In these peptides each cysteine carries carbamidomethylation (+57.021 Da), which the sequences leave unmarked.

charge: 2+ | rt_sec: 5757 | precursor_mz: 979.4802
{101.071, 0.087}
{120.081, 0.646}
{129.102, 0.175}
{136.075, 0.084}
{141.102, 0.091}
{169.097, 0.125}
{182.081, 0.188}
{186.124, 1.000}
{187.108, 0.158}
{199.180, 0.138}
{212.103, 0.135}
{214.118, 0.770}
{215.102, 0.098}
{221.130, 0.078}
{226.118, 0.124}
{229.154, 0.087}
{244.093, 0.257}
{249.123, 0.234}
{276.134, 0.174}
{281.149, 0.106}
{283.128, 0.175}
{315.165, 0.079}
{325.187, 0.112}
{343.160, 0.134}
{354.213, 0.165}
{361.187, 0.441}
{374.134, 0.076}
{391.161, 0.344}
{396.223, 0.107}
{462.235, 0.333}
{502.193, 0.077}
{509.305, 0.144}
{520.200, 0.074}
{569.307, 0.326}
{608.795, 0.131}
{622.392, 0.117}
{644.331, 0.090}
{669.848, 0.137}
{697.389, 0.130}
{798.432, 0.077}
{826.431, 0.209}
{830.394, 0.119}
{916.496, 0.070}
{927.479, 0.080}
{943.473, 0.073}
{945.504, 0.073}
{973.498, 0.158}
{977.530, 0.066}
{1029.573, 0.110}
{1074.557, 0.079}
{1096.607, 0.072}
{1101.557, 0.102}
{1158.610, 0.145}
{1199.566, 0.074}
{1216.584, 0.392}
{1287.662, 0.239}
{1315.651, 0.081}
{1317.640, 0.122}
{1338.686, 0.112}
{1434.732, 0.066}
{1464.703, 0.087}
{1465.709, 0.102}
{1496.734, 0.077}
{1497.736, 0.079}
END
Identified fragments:
m/z 182.081: y1
m/z 281.149: y2
m/z 1496.734: y12
m/z 214.118: b2
m/z 361.187: b3
m/z 462.235: b4
m/z 916.496: b8
m/z 1029.573: b9
m/z 1158.610: b10
m/z 1287.662: b11
m/z 644.331: b11++
m/z 1434.732: b12
m/z 830.394: b14-H2O++
m/z 186.124: a2
m/z 187.108: internal DV-CO
m/z 215.102: internal DV
m/z 221.130: internal FT-CO
m/z 226.118: internal PQ
m/z 244.093: internal QD
m/z 249.123: internal FT
m/z 276.134: internal FQ
m/z 343.160: internal QDV
m/z 354.213: internal PQK
m/z 391.161: internal FQD
m/z 520.200: internal EFQD
m/z 697.389: internal PQKTLE
m/z 101.071: immonium Q
m/z 120.081: immonium F
m/z 136.075: immonium Y
m/z 1497.736: y12 isotope
Rank 1: NVFTPQKTLEEFQDVY, probability 0.99
Formula: C90H132N20O29 | Precursor error: -0.5 ppm | Bonds covered: 10 of 15 | Order taken from the database: N1-V2, P5-T8, Q13-D14

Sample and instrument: The origin of the sample is Homo sapiens. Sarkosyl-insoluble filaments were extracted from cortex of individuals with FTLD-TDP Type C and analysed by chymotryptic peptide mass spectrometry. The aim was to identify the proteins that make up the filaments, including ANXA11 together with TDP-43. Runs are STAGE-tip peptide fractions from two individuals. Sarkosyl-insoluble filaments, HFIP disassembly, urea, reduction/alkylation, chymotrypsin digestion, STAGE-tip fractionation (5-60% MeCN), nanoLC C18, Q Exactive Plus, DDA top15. Experimental condition: material: prefrontal cortex, sarkosyl-insoluble filament extract; clinical group: FTLD-TDP type C; extract: sarkosyl-insoluble, chymotrypsin digest; fraction: 4. The proteins underwent chymotrypsin digestion. Recorded with HCD fragmentation (instrument: Q Exactive Plus).